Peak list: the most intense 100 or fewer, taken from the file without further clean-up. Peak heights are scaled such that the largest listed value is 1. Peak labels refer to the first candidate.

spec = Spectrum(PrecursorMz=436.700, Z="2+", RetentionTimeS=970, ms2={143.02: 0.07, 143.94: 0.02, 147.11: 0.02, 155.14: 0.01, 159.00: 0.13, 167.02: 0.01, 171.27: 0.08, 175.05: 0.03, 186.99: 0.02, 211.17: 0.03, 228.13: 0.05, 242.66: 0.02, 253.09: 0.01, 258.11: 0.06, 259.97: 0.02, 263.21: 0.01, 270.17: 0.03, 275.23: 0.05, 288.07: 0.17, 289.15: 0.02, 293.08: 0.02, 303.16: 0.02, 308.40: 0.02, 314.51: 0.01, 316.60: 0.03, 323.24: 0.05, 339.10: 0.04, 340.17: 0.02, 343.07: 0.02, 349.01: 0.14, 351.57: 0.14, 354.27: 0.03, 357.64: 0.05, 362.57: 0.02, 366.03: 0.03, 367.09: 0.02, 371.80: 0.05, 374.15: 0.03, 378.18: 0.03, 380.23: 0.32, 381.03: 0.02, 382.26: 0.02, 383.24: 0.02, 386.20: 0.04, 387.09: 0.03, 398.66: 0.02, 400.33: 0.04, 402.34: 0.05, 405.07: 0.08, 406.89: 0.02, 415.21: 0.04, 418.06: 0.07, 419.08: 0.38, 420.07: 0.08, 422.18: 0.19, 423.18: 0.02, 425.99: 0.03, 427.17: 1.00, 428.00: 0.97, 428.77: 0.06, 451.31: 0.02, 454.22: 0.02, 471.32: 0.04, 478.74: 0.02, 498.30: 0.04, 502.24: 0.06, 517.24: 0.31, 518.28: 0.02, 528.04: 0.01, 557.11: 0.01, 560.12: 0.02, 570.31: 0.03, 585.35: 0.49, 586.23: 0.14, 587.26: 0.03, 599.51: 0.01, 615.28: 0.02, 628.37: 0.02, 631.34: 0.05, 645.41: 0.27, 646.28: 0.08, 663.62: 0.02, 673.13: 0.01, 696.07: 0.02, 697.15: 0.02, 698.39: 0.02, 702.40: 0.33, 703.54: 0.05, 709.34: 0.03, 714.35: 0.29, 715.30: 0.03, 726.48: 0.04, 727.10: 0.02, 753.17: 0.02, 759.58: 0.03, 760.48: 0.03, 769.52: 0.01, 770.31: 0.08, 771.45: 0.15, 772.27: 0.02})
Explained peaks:
y2 +QK 275.23
y3 +M(ox) 422.18
y4 +Y 585.35
y5 +E 714.35
y6 +G 771.45
b2 +TG 159.00
b3 +E 288.07
y2-17 258.11
b3-18 270.17
b6-17 709.34
y3 isotope 423.18
y4 isotope 586.23
y5 isotope 715.30
y6 isotope 772.27
Putative peptide: TGEYM(ox)QK
Confidence in the match: very high
PTMs: oxidation on M5; Elemental formula: C36H57N9O14S; Theoretical neutral mass: 871.3746 Da; Matched intensity: 22%; Cleavages seen: 5 of 6; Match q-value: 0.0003; Precursor neutral mass: 871.385 Da; Residues whose order the peaks leave open: Q6-K7

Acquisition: Sample conditions: organism: Azotobacter chroococcum; strain: NCIMB 8003; material: cells. The protease used was trypsin. Fragmentation: CID; instrument: Orbitrap Fusion. Expect fragment mass errors of up to 0.5 m/z.